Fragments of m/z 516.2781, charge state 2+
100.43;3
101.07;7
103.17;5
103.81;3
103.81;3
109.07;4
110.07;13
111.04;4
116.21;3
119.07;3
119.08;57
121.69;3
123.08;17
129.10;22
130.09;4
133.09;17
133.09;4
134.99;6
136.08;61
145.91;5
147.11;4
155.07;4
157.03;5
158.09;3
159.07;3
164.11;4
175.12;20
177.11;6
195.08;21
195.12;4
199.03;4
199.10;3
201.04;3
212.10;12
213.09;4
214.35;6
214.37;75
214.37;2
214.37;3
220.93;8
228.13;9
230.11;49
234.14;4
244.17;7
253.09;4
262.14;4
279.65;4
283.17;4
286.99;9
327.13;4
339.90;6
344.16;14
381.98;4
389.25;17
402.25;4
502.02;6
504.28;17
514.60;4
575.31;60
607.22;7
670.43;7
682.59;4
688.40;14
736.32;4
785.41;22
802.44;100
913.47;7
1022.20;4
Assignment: TQNLADITR
Chance of being right: 0.99
Other contenders: none close
Modified residues: none
Elemental formula: C42H74N14O16
Monoisotopic mass: 1030.5407 Da
Error: +0.9 ppm
Matched intensity: 43%
Bond coverage: 6 of 8
Source protein: Bifunctional protein FolD (folD, Q55626)
Species: Synechocystis sp.
Observed mass: 1030.542 Da
Fragment annotation:
m/z 175.12: y1
m/z 389.25: y3
m/z 504.28: y4
m/z 575.31: y5
m/z 688.40: y6
m/z 802.44: y7
m/z 230.11: b2
m/z 344.16: b3
m/z 158.09: y1-NH3
m/z 279.65: y5-NH3^2
m/z 785.41: y7-NH3
m/z 913.47: y8-NH3
m/z 212.10: b2-H2O
m/z 213.09: b2-NH3
m/z 327.13: b3-NH3
m/z 228.13: internal-NL
m/z 101.07: imm Q

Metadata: Species of origin: Synechocystis sp. PCC 6803. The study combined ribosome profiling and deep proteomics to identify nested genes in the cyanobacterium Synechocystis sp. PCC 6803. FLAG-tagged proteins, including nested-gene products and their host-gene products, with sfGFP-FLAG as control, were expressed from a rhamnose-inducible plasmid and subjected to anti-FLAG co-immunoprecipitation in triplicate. Experimental condition: strain: PCC 6803 wild type; material: cells; genotype: wild type carrying rhamnose-inducible FLAG-tagged protein plasmid; medium: CD medium, high-density cultivation; time: 24 h after rhamnose induction; extract: anti-FLAG co-immunoprecipitation eluate. Peptides were produced with trypsin as the protease. The peptides were measured on Q Exactive HF. Fragment peaks have been charge-reduced to 1+ wherever their charge could be determined.